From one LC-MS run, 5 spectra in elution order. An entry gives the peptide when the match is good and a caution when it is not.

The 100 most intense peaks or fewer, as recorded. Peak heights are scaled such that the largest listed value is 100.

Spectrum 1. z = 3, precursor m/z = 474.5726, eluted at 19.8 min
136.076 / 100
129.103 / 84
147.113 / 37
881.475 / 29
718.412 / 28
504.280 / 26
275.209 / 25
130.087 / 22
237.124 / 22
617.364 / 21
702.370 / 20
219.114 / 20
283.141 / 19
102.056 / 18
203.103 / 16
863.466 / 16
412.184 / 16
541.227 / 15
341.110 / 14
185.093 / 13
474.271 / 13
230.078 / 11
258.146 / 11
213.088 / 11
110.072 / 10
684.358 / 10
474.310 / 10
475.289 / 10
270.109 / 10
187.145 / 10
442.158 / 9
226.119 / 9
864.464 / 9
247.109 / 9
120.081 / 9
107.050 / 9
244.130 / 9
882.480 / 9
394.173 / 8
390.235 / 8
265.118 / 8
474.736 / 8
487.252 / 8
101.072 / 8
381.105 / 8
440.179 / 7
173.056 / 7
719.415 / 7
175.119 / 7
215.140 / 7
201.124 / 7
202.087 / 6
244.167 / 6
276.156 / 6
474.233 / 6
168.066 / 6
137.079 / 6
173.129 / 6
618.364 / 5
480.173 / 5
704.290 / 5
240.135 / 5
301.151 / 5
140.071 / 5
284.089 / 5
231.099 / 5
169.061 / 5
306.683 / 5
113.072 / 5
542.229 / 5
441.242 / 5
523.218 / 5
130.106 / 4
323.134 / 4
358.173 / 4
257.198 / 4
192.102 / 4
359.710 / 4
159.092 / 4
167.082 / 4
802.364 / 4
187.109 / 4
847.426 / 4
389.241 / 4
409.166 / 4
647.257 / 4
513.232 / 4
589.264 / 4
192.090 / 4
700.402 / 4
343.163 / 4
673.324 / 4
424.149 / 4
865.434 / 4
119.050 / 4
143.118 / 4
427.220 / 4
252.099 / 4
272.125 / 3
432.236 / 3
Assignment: TEGD(-18.01)GVYTLNDKK
Posterior probability: 0.40
Other contenders: TE(-18.01)GDGVYTLNDKK (confidence 0.25); T(-18.01)EGDGVYTLNDKK (confidence 0.20)
Matched peaks under the best match: y1+ at 147.11 | y2+ at 275.21 | y3+ at 390.24 | y4+ at 504.28 | y5+ at 617.36 | y6+ at 718.41 | y6++ at 359.71 | y7+ at 881.48 | y7++ at 441.24 | b2+ at 231.10 | b5+ at 442.16 | b6+ at 541.23 | b7+ at 704.29 | y1-H2O+ at 129.10 | y1-NH3+ at 130.09 | y2-H2O+ at 257.20 | y3-NH3++ at 187.11 | y4-NH3+ at 487.25 | y4-NH3++ at 244.13 | y6-H2O+ at 700.40 | y7-H2O+ at 863.47 | y7-H2O++ at 432.24 | b2-H2O+ at 213.09 | b3-H2O+ at 270.11 | b5-H2O+ at 424.15 | b6-H2O+ at 523.22 | a2+ at 203.10 | a6+ at 513.23 | int. TL-CO at 187.15 | int. TL at 215.14 | int. ND at 230.08 | int. YT-CO at 237.12 | int. YT-H2O at 247.11 | int. YT at 265.12 | int. EGD(-18.01) at 284.09 | int. EGD(-18.01)G at 341.11 | int. LND at 343.16 | int. NDK at 358.17 | Imm-E at 102.06 | Imm-Y at 136.08 | y1-H2O+ iso1 at 130.11 | Imm-Y iso1 at 137.08 | b6+ iso1 at 542.23 | y5+ iso1 at 618.36 | y6+ iso1 at 719.42 | y7-H2O+ iso1 at 864.46 | y7+ iso1 at 882.48

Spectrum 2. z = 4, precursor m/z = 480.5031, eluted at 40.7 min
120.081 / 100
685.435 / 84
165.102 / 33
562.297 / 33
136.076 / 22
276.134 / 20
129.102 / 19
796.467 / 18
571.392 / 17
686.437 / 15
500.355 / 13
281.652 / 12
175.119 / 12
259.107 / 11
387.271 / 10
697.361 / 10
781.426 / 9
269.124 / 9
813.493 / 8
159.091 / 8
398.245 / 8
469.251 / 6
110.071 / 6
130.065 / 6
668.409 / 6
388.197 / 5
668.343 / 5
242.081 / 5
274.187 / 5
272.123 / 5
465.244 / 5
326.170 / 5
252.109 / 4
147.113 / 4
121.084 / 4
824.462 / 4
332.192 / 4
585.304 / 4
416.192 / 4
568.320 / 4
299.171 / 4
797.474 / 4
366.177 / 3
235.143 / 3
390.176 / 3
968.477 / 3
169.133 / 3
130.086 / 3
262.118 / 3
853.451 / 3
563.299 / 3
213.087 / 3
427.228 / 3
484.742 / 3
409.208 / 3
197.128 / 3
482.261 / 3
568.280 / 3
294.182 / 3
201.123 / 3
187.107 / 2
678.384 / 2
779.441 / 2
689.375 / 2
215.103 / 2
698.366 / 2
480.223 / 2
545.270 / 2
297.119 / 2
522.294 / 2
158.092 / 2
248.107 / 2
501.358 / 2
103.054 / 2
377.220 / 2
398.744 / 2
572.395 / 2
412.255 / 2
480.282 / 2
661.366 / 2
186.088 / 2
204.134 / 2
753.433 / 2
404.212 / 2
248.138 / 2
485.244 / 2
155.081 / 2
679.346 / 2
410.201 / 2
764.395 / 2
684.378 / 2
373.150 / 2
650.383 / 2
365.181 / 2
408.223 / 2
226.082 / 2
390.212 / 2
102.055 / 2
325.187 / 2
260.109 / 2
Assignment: VQFKWYVDGVEVHNAK
Posterior probability: 0.95
Modified residues: none; Explained intensity: 33%; From protein: Immunoglobulin heavy constant gamma 3 (IGHG3, P01860); Position in protein: 203-218
Matched peaks: y1+ at 147.11 | y3+ at 332.19 | y4+ at 469.25 | y5+ at 568.32 | y6+ at 697.36 | y8+ at 853.45 | y8++ at 427.23 | y9+ at 968.48 | y9++ at 484.74 | b5+ at 689.38 | y1-H2O+ at 129.10 | y1-NH3+ at 130.09 | y2-NH3+ at 201.12 | y6-H2O+ at 679.35 | int. VDG at 272.12 | int. EVH at 366.18 | int. VEVH at 465.24 | Imm-E at 102.06 | Imm-H at 110.07 | Imm-F at 120.08 | Imm-Y at 136.08 | Imm-W at 159.09 | Imm-F iso1 at 121.08 | y9++ iso1 at 485.24 | y6+ iso1 at 698.37

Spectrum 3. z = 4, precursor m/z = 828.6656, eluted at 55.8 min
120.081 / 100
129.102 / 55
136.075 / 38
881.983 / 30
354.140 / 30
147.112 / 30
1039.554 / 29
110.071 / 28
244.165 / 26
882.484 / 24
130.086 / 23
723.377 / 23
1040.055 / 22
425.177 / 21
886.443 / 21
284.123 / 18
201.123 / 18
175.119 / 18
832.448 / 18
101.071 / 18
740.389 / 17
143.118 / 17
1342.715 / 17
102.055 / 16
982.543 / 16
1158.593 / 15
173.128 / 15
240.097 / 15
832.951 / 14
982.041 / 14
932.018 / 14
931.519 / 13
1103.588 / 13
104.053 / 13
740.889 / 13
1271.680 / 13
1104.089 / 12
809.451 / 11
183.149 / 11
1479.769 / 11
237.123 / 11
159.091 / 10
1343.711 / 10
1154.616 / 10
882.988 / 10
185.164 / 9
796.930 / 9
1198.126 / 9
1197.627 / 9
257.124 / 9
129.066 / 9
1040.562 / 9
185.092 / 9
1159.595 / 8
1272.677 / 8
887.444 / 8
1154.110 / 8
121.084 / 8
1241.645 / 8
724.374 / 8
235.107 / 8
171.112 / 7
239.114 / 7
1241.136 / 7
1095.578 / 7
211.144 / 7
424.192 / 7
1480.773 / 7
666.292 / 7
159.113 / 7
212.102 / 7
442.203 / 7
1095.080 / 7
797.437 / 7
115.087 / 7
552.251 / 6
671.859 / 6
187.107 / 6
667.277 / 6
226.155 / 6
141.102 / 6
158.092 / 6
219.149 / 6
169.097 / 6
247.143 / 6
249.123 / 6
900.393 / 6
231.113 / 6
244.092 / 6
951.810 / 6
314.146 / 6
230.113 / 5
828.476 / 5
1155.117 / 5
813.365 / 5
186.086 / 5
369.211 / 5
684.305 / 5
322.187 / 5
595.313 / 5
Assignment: QQNAQGGFSSTQDTVVALHALSK(+57.02)YGAATFTR
Posterior probability: 0.75
Matched peaks: y1+ at 175.12 | y5+ at 595.31 | y7+ at 723.38 | y8+ at 886.44 | y10+ at 1158.59 | y11+ at 1271.68 | y12+ at 1342.72 | y12++ at 671.86 | y13+ at 1479.77 | y13++ at 740.39 | y14++ at 796.93 | y15++ at 832.45 | y16++ at 881.98 | y17++ at 931.52 | y18++ at 982.04 | y19++ at 1039.55 | y20++ at 1103.59 | y21++ at 1154.11 | y22++ at 1197.63 | y23++ at 1241.14 | b2+ at 257.12 | b4+ at 442.20 | b7+ at 684.31 | y1-NH3+ at 158.09 | y20-NH3++ at 1095.08 | b2-H2O+ at 239.11 | b2-NH3+ at 240.10 | b3-NH3+ at 354.14 | b4-H2O+ at 424.19 | b4-NH3+ at 425.18 | b5-H2O+ at 552.25 | b7-H2O+ at 666.29 | b7-NH3+ at 667.28 | b8-H2O+ at 813.37 | b9-H2O+ at 900.39 | a1+ at 101.07 | int. GA at 129.07 | int. VA-CO at 143.12 | int. VA at 171.11 | int. TV-CO at 173.13 | int. NA at 186.09 | int. TV at 201.12 | int. TQ-H2O at 212.10 | int. TQ at 230.11 | int. TF-H2O at 231.11 | int. FS at 235.11 | int. QD at 244.09 | int. TF at 249.12 | int. QNA at 314.15 | int. ALH at 322.19 | Imm-H at 110.07 | Imm-F at 120.08 | Imm-Y at 136.08 | Imm-F iso1 at 121.08 | y7+ iso1 at 724.37 | y13++ iso1 at 740.89 | y14++ iso1 at 797.44 | y15++ iso1 at 832.95 | y16++ iso1 at 882.48 | y16++ iso2 at 882.99 | y8+ iso1 at 887.44 | y17++ iso1 at 932.02 | y18++ iso1 at 982.54 | y19++ iso1 at 1040.06 | y19++ iso2 at 1040.56 | y20-NH3++ iso1 at 1095.58 | y20++ iso1 at 1104.09 | y21++ iso1 at 1154.62 | y21++ iso2 at 1155.12 | y10+ iso1 at 1159.60 | y22++ iso1 at 1198.13 | y23++ iso1 at 1241.65 | y11+ iso1 at 1272.68 | y12+ iso1 at 1343.71 | y13+ iso1 at 1480.77

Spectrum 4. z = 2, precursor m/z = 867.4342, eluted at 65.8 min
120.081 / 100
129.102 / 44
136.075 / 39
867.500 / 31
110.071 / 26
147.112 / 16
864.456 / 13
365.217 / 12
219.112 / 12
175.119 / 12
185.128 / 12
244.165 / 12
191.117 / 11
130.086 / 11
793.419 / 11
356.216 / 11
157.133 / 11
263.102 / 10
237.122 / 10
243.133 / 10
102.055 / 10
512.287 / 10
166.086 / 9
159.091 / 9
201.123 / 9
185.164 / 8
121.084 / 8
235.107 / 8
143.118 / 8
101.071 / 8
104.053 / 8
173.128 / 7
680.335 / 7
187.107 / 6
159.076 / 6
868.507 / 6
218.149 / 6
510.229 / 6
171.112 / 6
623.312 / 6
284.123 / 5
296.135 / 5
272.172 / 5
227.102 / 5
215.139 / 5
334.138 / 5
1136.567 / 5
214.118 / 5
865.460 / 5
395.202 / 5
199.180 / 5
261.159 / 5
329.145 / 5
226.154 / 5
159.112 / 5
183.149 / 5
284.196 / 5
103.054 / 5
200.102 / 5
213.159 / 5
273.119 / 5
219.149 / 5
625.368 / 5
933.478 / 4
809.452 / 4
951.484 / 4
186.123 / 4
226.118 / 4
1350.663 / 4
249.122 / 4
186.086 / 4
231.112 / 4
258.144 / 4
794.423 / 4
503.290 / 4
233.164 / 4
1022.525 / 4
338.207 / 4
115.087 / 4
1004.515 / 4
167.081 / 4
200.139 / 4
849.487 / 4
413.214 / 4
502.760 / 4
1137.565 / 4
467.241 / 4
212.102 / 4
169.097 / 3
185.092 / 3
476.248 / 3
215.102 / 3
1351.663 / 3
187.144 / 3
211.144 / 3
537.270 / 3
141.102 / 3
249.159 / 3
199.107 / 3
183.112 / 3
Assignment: GTHVDLGLASANVDFAF
Posterior probability: 0.90
Modified residues: none; Explained intensity: 36%; From protein: Alpha-1-antichymotrypsin (SERPINA3, P01011); Position in protein: 42-58
Matched peaks: y1+ at 166.09 | y2+ at 237.12 | b2+ at 159.08 | b3+ at 296.14 | b4+ at 395.20 | b5+ at 510.23 | b6+ at 623.31 | b7+ at 680.34 | b8+ at 793.42 | b9+ at 864.46 | b10+ at 951.48 | b10++ at 476.25 | b11+ at 1022.53 | b12+ at 1136.57 | b14+ at 1350.66 | y2-H2O+ at 219.11 | b10-H2O+ at 933.48 | b10-H2O++ at 467.24 | b11-H2O+ at 1004.52 | b11-H2O++ at 502.76 | int. SAN at 273.12 | int. LGL at 284.20 | int. NVD at 329.15 | int. DFA at 334.14 | Imm-H at 110.07 | Imm-F at 120.08 | Imm-F iso1 at 121.08 | b8+ iso1 at 794.42 | b9+ iso1 at 865.46 | b12+ iso1 at 1137.57 | b14+ iso1 at 1351.66

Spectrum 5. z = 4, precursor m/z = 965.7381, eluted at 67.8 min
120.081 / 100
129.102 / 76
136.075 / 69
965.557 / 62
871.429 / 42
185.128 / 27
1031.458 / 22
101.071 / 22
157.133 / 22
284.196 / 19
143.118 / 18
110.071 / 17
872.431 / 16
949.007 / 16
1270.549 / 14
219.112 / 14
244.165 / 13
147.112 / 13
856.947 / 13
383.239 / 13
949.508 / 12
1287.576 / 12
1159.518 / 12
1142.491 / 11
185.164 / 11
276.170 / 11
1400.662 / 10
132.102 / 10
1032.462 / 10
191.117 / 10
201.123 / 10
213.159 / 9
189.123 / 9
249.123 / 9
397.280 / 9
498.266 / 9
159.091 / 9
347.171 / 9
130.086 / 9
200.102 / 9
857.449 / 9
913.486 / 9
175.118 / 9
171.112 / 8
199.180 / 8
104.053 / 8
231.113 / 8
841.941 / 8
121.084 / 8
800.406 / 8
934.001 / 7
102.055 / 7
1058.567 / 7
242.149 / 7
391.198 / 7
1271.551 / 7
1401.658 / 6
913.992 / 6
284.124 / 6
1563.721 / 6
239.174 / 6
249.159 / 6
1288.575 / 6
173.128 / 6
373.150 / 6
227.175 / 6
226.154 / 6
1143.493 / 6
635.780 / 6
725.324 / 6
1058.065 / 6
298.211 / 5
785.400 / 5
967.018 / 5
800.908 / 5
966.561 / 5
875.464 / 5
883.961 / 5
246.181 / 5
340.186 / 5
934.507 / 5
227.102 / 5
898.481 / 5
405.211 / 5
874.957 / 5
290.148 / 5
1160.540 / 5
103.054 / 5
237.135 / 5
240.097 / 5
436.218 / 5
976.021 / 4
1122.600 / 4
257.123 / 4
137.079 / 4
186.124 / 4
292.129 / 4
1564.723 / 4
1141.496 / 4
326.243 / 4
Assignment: FKDLGEENFK(+162.05)ALVLIAFAQYLQQC(+57.02)PFEDHVK
Posterior probability: 0.25
Matched peaks: y1+ at 147.11 | y2+ at 246.18 | y3+ at 383.24 | y4+ at 498.27 | y7+ at 871.43 | y7++ at 436.22 | y8+ at 1031.46 | y9+ at 1159.52 | y10+ at 1287.58 | y11+ at 1400.66 | y12+ at 1563.72 | b2+ at 276.17 | b3+ at 391.20 | b14++ at 883.96 | b16++ at 976.02 | y1-H2O+ at 129.10 | y1-NH3+ at 130.09 | y9-NH3+ at 1142.49 | y10-NH3+ at 1270.55 | y10-NH3++ at 635.78 | b14-H2O++ at 874.96 | int. LG-CO at 143.12 | int. AL-CO at 157.13 | int. LG at 171.11 | int. AL at 185.13 | int. LV-CO at 185.16 | int. AF-CO at 191.12 | int. LI-CO at 199.18 | int. AQ at 200.10 | int. LV at 213.16 | int. AF at 219.11 | int. LI at 227.18 | int. HV at 237.14 | int. LQ at 242.15 | int. QQ at 257.12 | int. ALV at 284.20 | int. AFA at 290.15 | int. QY at 292.13 | int. LIA at 298.21 | int. LVL at 326.24 | int. FAQ at 347.17 | int. ALVL at 397.28 | int. QYL at 405.21 | int. PFEDHV at 725.32 | Imm-Q at 101.07 | Imm-E at 102.06 | Imm-H at 110.07 | Imm-F at 120.08 | Imm-Y at 136.08 | Imm-F iso1 at 121.08 | Imm-Y iso1 at 137.08 | y7+ iso1 at 872.43 | b14-H2O++ iso1 at 875.46 | y8+ iso1 at 1032.46 | y9-NH3+ iso1 at 1143.49 | y10-NH3+ iso1 at 1271.55 | y10+ iso1 at 1288.58 | y11+ iso1 at 1401.66 | y12+ iso1 at 1564.72

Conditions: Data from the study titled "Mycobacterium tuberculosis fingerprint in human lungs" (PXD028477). The study's record names Homo sapiens and Mycobacterium tuberculosis H37Rv. Recorded for this sample: material: exhaled breath condensate; extract: total protein, trypsin digest. Enzyme used for proteolysis: trypsin. Spectra were acquired on Q Exactive HF-X.